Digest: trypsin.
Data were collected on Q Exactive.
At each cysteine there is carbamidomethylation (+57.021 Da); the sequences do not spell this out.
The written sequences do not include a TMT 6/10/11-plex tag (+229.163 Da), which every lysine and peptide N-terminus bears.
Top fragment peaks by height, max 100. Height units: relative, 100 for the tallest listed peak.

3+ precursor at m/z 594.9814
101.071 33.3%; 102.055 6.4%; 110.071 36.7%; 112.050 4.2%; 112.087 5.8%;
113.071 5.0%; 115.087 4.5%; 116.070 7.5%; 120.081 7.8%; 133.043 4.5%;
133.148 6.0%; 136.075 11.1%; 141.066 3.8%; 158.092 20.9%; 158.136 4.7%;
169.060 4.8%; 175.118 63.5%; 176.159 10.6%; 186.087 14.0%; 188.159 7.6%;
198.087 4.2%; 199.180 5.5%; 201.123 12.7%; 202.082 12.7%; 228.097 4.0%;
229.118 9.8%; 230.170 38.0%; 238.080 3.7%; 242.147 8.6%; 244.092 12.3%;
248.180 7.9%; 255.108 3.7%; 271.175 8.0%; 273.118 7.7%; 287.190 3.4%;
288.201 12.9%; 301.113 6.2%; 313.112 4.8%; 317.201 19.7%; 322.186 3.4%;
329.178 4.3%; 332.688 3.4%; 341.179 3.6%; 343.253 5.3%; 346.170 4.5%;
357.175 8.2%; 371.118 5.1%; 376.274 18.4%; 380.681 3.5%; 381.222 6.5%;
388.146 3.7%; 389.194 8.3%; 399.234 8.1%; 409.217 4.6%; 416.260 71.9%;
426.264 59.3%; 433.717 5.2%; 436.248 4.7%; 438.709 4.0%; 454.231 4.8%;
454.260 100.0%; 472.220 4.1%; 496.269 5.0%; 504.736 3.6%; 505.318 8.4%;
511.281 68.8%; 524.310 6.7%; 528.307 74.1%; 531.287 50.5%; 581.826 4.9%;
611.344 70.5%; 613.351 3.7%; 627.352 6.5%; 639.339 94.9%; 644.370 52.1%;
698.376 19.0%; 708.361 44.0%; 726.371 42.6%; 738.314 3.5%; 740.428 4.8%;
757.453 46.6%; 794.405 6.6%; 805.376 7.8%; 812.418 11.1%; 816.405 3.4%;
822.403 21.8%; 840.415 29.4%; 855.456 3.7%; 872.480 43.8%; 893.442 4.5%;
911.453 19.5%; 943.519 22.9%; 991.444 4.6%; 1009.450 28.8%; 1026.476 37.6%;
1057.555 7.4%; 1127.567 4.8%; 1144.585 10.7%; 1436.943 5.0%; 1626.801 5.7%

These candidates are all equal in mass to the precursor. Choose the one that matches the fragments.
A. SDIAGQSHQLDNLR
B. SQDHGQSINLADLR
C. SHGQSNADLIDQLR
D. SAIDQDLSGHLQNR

Selected: C, SHGQSNADLIDQLR. Matched b and y ions stand at 3 for A, 3 for B, 18 for C and 2 for D.

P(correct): 99%
Fragment ions: 175.118 = y1, 288.201 = y2, 416.260 = y3, 531.287 = y4, 644.370 = y5, 757.453 = y6, 872.480 = y7, 943.519 = y8, 1057.555 = y9, 1144.585 = y10, 317.201 = b1, 454.260 = b2, 511.281 = b3, 639.339 = b4, 726.371 = b5, 840.415 = b6, 911.453 = b7, 1026.476 = b8, 158.092 = y1-17, 271.175 = y2-17, 399.234 = y3-17, 740.428 = y6-17, 855.456 = y7-17, 1127.567 = y10-17, 436.248 = b2-18, 708.361 = b5-18, 822.403 = b6-18, 893.442 = b7-18, 1009.450 = b8-17, 504.736 = b8-18(2+), 426.264 = a2, 611.344 = a4, 698.376 = a5, 812.418 = a6, 186.087 = int(GQ), 201.123 = int(DL-28), 202.082 = int(SN), 229.118 = int(DL), 242.147 = int(QL), 244.092 = int(DQ), 255.108 = int(GQS-18), 273.118 = int(GQS), 301.113 = int(NAD), 357.175 = int(IDQ), 388.146 = int(SNAD), 101.071 = immonium Q, 110.071 = immonium H, 112.087 = immonium R-17, 230.170 = cleaved tag